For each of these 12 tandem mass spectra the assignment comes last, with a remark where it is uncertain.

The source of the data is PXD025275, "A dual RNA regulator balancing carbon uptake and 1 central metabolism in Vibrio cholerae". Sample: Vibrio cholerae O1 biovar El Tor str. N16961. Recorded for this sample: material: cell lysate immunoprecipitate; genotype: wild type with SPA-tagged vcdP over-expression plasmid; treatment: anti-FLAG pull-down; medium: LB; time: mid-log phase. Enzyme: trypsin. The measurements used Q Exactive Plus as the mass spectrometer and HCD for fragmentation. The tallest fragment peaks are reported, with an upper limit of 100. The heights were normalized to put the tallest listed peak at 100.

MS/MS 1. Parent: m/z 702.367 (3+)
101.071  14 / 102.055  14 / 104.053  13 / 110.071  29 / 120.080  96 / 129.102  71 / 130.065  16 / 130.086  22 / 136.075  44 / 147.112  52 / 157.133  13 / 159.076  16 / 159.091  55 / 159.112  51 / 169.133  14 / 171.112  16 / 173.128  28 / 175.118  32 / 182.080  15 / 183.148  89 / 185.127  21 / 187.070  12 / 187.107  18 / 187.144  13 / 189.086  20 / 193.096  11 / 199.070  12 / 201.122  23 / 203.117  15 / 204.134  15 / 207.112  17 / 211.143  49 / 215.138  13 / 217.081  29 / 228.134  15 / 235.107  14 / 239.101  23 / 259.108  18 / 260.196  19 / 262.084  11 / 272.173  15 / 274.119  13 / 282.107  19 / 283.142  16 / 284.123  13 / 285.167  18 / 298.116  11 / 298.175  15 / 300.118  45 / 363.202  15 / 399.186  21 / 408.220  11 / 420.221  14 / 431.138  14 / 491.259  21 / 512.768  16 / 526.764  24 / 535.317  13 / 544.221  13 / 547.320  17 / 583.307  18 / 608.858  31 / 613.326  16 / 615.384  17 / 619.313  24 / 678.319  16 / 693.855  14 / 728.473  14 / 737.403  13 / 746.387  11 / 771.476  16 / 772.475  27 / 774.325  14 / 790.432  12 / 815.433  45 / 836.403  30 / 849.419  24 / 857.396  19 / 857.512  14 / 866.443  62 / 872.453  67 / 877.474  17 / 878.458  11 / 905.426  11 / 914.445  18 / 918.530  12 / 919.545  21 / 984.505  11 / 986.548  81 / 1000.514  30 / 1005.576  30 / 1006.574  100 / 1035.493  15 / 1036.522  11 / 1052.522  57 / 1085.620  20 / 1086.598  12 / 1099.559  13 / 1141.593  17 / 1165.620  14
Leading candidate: IDDEAITFVVQGPVQASASR picked at isotope +2
Conf.: 0.90
Bonds covered: 9 of 19
Peak identities: imm. Q at 101.071; imm. E at 102.055; imm. F at 120.080; y1 at 175.118; a2 at 201.122; y8(2+) at 408.220; y4 at 420.221; y5 at 491.259; b5 at 544.221; y6 at 619.313; y8 at 815.433; y9 at 872.453; b8 at 905.426; y10 at 1000.514

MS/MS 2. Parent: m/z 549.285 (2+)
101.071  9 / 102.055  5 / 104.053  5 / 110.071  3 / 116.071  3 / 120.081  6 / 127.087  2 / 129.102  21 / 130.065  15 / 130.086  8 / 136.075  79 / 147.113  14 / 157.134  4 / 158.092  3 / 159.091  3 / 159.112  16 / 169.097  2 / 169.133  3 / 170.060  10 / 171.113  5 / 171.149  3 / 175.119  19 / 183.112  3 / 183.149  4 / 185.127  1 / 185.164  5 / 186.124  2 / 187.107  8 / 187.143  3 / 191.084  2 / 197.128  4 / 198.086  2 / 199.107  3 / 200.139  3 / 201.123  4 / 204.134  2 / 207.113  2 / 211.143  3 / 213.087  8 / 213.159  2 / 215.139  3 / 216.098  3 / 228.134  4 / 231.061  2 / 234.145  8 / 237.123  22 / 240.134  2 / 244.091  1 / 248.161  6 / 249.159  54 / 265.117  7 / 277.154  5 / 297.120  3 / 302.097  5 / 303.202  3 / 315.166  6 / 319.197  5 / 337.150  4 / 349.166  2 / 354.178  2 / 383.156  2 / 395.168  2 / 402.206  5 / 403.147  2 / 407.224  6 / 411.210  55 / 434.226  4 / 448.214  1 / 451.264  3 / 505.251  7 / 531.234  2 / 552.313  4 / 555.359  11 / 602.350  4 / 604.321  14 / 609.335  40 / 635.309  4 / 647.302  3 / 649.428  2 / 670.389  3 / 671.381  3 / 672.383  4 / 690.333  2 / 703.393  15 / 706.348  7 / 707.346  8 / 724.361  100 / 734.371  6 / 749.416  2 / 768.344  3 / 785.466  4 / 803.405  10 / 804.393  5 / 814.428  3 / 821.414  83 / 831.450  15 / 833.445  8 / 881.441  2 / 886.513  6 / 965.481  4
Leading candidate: YLPN[Deamidated]GTYLR
Conf.: 0.99
Bonds covered: 6 of 8
Peak identities: imm. Y at 136.075; y1-NH3 at 158.092; y1 at 175.119; internal LP-CO at 183.149; internal LP at 211.143; internal PN[Deamidated] at 213.087; internal TY-CO at 237.123; a2 at 249.159; internal TY at 265.117; b2 at 277.154; y7-H2O(2+) at 402.206; y7(2+) at 411.210; y3 at 451.264; y4 at 552.313; y5 at 609.335; b6 at 647.302; y6-H2O at 706.348; y6 at 724.361; y7-H2O at 803.405; y7-NH3 at 804.393; y7 at 821.414

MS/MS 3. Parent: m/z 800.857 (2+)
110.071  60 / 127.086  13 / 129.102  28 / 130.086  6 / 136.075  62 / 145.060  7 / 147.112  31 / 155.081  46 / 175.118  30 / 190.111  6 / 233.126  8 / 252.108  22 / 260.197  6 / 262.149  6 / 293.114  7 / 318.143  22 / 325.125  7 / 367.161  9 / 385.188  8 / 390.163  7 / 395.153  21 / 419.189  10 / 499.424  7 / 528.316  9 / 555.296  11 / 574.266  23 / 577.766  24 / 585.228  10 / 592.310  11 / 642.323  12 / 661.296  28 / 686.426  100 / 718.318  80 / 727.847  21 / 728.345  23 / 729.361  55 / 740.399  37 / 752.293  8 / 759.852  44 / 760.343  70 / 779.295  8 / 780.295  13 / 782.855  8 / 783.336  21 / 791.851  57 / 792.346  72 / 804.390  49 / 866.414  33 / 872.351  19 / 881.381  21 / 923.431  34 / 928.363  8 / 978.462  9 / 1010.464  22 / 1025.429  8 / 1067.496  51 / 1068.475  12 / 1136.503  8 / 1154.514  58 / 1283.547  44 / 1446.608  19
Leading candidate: GPYESGSGHSSGLGH[Oxidation]R
Conf.: 0.70
Peak identities: imm. H at 110.071; a2 at 127.086; imm. Y at 136.075; internal SG at 145.060; b2 at 155.081; y1 at 175.118; b3 at 318.143; y3 at 385.188; internal PYE at 390.163; y5 at 555.296; y12(2+) at 577.766; y6 at 642.323; y7 at 729.361; precursor-H2O(2+) at 791.851; precursor-NH3(2+) at 792.346; y8 at 866.414; b9 at 872.351; y9 at 923.431; y10 at 1010.464; y11 at 1067.496; y12-H2O at 1136.503; y12 at 1154.514; y13 at 1283.547; y14 at 1446.608

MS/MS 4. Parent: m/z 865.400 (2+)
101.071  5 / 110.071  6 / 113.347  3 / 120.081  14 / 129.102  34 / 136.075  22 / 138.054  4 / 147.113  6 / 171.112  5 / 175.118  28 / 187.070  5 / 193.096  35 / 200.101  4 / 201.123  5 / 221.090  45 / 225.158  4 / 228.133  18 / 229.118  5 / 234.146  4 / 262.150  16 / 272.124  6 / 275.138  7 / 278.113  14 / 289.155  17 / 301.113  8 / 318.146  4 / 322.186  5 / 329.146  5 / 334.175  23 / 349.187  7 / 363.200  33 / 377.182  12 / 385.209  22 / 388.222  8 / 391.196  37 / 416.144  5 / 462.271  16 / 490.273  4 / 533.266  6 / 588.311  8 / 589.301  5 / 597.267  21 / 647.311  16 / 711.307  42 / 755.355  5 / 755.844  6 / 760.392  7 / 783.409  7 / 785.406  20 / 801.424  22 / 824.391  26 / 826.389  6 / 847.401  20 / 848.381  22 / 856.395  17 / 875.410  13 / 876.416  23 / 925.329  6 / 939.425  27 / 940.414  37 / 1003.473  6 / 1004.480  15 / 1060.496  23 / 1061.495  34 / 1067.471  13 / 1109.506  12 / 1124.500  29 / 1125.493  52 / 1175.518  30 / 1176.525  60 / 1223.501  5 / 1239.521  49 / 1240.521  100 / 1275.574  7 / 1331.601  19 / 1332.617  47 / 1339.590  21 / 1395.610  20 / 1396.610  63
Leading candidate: GYIGVDGQDINSM[Oxidation]TSR picked at isotope +1
Conf.: 0.99
Bonds covered: 13 of 15
Peak identities: imm. Q at 101.071; imm. Y at 136.075; y1 at 175.118; a2 at 193.096; b2 at 221.090; y2 at 262.150; internal GVD at 272.124; internal DGQ at 301.113; internal GVDG at 329.146; b3 at 334.175; y3 at 363.200; internal IGVD at 385.209; b4 at 391.196; internal DGQD at 416.144; a5 at 462.271; b5 at 490.273; y5-CH4SO at 533.266; y5 at 597.267; y6-CH4SO at 647.311; y6 at 711.307; y7-CH4SO at 760.392; y7 at 824.391; y8 at 939.425; y9-CH4SO at 1003.473; y9-CH4SO+i at 1004.480; y10-CH4SO at 1060.496; y10-CH4SO+i at 1061.495; y9 at 1067.471; y10 at 1124.500; y11 at 1239.521; y11+i at 1240.521; y13 at 1395.610; y13+i at 1396.610

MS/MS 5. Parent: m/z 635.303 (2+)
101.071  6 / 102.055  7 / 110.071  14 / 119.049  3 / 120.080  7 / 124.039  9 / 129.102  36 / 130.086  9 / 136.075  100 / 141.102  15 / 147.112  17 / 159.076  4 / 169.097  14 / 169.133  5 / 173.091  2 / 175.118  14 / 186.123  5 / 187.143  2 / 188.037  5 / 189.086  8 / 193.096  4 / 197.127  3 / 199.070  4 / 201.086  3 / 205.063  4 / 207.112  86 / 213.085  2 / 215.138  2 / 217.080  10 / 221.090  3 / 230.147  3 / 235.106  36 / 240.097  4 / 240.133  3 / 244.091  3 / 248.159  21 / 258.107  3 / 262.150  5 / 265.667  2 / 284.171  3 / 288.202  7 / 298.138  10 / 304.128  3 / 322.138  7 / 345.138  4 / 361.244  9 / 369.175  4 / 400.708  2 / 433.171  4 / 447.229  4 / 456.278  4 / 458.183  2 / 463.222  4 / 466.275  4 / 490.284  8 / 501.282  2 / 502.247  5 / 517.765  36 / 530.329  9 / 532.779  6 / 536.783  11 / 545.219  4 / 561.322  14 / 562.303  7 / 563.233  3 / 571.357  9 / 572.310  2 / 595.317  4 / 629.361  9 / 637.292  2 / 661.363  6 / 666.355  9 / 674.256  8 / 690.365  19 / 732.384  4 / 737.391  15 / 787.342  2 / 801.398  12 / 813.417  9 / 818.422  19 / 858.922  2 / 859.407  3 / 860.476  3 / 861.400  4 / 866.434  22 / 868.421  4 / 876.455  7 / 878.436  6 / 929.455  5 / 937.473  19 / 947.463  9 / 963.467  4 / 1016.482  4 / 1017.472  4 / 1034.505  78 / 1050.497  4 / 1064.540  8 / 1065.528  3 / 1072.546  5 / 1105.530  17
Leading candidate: YASEQEAEITK picked at isotope +1
Conf.: 0.99
Bonds covered: 10 of 10
Peak identities: imm. Q at 101.071; imm. E at 102.055; y1-H2O at 129.102; y1-NH3 at 130.086; imm. Y at 136.075; y1 at 147.112; internal AS at 159.076; internal EA-CO at 173.091; internal IT-CO at 187.143; internal SE-CO at 189.086; internal IT-H2O at 197.127; internal SE-H2O at 199.070; internal EA at 201.086; a2 at 207.112; internal IT at 215.138; internal SE at 217.080; y2-H2O at 230.147; b2 at 235.106; internal EQ-H2O at 240.097; y2 at 248.159; internal EQ at 258.107; b3-H2O at 304.128; b3 at 322.138; internal SEQ at 345.138; y3 at 361.244; y7-H2O(2+) at 400.708; b4-H2O at 433.171; internal EQEA at 458.183; y4 at 490.284; y5 at 561.322; y6 at 690.365; y7-NH3 at 801.398; y7 at 818.422; y8-H2O at 929.455; y8 at 947.463; y9-H2O at 1016.482; y9-NH3 at 1017.472; y10 at 1105.530

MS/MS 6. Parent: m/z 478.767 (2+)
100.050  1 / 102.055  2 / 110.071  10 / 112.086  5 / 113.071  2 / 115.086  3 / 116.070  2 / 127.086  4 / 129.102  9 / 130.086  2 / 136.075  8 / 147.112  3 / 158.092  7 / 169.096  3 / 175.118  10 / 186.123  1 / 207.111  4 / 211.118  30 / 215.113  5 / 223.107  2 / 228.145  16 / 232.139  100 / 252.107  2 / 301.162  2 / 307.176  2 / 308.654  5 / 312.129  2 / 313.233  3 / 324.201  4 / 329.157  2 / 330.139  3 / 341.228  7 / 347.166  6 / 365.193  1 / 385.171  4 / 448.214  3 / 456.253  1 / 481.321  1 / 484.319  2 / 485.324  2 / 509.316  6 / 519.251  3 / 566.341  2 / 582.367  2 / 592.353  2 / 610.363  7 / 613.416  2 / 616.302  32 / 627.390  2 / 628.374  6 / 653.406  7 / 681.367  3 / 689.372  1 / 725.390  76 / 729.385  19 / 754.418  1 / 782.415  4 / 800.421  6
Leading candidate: ARLPATN[Deamidated]GR
Conf.: 0.99
Bonds covered: 7 of 8
Peak identities: imm. R-NH3 at 112.086; y1-NH3 at 158.092; internal PA at 169.096; y1 at 175.118; b2-NH3 at 211.118; y2-NH3 at 215.113; b2 at 228.145; y2 at 232.139; y6(2+) at 308.654; a3 at 313.233; b3-NH3 at 324.201; y3-H2O at 329.157; y3-NH3 at 330.139; b3 at 341.228; y3 at 347.166; y7(2+) at 365.193; internal PATN[Deamidated] at 385.171; y4 at 448.214; a5 at 481.321; b5 at 509.316; y5 at 519.251; a6 at 582.367; b6-H2O at 592.353; b6 at 610.363; y6 at 616.302; b7 at 725.390; y7 at 729.385; a8 at 754.418; b8 at 782.415

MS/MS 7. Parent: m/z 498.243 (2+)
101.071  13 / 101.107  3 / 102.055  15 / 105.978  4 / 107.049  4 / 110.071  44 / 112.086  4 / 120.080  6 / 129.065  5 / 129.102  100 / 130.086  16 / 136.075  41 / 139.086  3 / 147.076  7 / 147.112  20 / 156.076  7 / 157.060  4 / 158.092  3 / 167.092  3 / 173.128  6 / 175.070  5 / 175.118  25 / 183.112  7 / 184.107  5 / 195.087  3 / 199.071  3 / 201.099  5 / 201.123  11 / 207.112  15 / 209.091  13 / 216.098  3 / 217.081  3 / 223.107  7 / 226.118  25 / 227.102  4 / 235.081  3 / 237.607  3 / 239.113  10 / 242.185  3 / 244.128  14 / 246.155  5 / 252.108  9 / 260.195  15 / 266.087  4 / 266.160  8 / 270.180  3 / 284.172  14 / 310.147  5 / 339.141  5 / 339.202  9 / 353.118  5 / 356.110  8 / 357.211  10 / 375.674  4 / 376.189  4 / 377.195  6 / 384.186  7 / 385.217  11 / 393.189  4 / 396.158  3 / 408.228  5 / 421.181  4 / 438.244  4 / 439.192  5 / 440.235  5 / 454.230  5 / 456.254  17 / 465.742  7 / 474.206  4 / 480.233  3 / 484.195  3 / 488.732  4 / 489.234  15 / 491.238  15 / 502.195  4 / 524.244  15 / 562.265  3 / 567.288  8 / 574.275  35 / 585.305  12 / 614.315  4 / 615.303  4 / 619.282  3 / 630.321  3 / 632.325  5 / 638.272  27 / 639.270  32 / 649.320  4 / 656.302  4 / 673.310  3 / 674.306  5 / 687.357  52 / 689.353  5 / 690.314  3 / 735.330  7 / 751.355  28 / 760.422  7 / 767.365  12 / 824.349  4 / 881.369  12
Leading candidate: DKLM[Oxidation]NMAR picked at isotope +1
Conf.: 0.99
Bonds covered: 6 of 7
Peak identities: imm. K at 101.107; imm. R-NH3 at 112.086; y1-NH3 at 158.092; y1 at 175.118; b2-H2O at 226.118; b2-NH3 at 227.102; y4-NH3(2+) at 237.607; b2 at 244.128; y2 at 246.155; b3-H2O at 339.202; b3 at 357.211; y3 at 377.195; precursor-CH4SO(2+) at 465.742; y4-NH3 at 474.206; precursor-H2O(2+) at 488.732; precursor-NH3(2+) at 489.234; y4 at 491.238; y5-CH4SO at 574.275; y5 at 638.272; y5+i at 639.270; y6-CH4SO at 687.357; y6 at 751.355

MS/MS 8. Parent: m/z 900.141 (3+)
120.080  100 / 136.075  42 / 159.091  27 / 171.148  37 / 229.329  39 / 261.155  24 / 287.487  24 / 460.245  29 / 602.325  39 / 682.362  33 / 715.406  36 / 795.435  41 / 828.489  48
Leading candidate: VVSGPAAAAAVEEQTEFNVILAAAGANK
Conf.: 0.60
Peak identities: imm. F at 120.080; a2 at 171.148; y2 at 261.155; y5 at 460.245; y7 at 602.325; y8 at 715.406; b10 at 795.435; y9 at 828.489

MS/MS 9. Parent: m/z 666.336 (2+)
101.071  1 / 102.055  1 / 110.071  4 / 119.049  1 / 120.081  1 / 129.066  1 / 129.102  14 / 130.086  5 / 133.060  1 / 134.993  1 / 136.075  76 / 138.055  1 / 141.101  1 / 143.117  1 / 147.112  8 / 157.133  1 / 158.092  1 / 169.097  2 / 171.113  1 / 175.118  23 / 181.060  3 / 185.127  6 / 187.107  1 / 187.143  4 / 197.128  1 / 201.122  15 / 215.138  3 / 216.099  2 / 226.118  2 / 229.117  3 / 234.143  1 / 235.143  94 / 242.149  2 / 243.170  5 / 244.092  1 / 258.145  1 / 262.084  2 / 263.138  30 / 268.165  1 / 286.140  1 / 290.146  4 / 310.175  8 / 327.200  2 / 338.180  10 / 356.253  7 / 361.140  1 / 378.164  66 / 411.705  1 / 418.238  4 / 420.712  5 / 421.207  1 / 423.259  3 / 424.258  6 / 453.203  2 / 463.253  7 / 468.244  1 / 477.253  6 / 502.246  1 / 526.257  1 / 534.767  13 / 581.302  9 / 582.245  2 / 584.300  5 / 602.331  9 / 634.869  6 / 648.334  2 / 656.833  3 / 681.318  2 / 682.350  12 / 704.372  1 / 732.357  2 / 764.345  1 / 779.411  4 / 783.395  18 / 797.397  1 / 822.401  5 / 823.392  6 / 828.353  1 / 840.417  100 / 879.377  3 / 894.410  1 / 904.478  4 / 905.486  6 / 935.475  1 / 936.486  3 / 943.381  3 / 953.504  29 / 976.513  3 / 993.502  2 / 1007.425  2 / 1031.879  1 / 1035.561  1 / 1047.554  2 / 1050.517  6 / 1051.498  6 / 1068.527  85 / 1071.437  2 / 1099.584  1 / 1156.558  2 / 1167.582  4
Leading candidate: YVDIGTTYKDR picked at isotope +1
Conf.: 0.99
Bonds covered: 10 of 10
Peak identities: imm. Y at 136.075; internal IG-CO at 143.117; y1-NH3 at 158.092; internal IG at 171.113; y1 at 175.118; internal DI-CO at 201.122; internal DI at 229.117; a2 at 235.143; b2 at 263.138; internal DIG at 286.140; y2 at 290.146; b3 at 378.164; y7-H2O(2+) at 411.705; y3 at 418.238; y7(2+) at 420.712; y8-H2O(2+) at 468.244; y8(2+) at 477.253; y9-NH3(2+) at 526.257; y9(2+) at 534.767; y4 at 581.302; y10(2+) at 584.300; precursor-H2O(2+) at 656.833; y5 at 682.350; b7-H2O at 732.357; y6 at 783.395; y7-H2O at 822.401; y7-NH3 at 823.392; y7 at 840.417; y8 at 953.504; y9-H2O at 1050.517; y9-NH3 at 1051.498; y9 at 1068.527

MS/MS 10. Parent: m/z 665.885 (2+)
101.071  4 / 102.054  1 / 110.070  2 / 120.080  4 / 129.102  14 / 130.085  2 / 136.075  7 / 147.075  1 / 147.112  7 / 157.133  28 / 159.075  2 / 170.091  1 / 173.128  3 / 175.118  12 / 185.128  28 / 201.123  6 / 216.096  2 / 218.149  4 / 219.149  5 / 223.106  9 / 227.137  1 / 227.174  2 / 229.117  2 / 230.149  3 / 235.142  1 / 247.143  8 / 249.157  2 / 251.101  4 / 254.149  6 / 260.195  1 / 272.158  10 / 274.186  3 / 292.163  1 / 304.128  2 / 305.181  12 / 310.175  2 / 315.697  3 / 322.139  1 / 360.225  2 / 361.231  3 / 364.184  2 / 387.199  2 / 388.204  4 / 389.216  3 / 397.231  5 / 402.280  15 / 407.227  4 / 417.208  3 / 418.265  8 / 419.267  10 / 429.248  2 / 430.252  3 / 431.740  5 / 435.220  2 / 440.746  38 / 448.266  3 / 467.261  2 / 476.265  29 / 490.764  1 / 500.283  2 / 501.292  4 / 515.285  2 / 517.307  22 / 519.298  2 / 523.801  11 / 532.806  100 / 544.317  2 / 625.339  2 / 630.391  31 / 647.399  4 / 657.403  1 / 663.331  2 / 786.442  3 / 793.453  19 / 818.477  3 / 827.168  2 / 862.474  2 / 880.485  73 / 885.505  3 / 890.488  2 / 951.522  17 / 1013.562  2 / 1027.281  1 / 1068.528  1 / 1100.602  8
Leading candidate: TKSQVEIANLAR picked at isotope +1
Conf.: 0.70
Peak identities: imm. Q at 101.071; imm. E at 102.054; y1 at 175.118; b2 at 230.149; b8(2+) at 429.248; b5 at 544.317; y6 at 657.403; b7 at 786.442; y8 at 885.505; y9 at 1013.562; y10 at 1100.602

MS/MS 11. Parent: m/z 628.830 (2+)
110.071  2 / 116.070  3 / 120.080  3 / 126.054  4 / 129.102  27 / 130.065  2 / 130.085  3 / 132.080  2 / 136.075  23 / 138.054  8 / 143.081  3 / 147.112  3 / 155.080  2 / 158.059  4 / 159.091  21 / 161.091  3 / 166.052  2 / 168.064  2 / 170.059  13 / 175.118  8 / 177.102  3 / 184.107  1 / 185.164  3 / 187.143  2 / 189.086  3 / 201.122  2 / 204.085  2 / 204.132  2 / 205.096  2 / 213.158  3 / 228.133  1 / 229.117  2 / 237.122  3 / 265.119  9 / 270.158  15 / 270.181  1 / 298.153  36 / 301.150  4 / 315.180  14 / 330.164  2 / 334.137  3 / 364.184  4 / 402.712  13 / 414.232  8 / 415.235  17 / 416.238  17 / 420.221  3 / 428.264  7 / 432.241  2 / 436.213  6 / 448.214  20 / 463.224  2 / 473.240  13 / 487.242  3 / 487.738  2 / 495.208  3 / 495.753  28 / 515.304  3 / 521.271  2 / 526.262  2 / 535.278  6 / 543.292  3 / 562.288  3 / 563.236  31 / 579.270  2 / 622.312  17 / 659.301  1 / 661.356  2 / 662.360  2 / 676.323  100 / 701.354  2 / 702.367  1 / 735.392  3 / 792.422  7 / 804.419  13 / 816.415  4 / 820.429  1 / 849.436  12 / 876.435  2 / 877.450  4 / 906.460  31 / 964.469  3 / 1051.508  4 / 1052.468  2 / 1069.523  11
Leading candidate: TVDFVATMDKK picked at isotope +2
Conf.: 0.95
Bonds covered: 6 of 10
Peak identities: imm. F at 120.080; y1-H2O at 129.102; y1-NH3 at 130.085; y1 at 147.112; b2 at 201.122; b4 at 463.224; y4 at 521.271; b5 at 562.288; y5 at 622.312; y6-NH3 at 676.323; y7 at 792.422

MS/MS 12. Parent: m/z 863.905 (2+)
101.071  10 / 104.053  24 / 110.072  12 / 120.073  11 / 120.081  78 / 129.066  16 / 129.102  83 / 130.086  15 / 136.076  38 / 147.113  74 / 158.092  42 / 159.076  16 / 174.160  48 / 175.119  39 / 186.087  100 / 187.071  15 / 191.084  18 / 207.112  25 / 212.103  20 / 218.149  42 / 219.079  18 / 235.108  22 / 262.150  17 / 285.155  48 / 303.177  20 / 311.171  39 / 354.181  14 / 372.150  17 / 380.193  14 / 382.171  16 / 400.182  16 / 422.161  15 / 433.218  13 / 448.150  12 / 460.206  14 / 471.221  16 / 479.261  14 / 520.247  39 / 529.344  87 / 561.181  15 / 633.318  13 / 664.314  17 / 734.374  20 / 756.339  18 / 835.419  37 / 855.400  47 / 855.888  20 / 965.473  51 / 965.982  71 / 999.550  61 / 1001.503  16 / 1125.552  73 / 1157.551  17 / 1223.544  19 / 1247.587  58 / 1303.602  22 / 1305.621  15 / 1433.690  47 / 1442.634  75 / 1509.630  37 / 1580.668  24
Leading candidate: NAVDAMGNVVTETNAAK with a sodium ion in place of a proton (+21.982 Da) (unlocalised)
Conf.: 0.90
Peak identities: imm. M at 104.053; y1-H2O at 129.102; y1-NH3 at 130.086; y1 at 147.113; a2 at 158.092; b2 at 186.087; y2 at 218.149; b3 at 285.155; b4-H2O at 382.171; b4 at 400.182; b5 at 471.221; y13(2+) at 664.314; y7 at 756.339; precursor-NH3(2+) at 855.400; y11 at 1125.552; b12 at 1223.544; y14 at 1442.634; b16 at 1580.668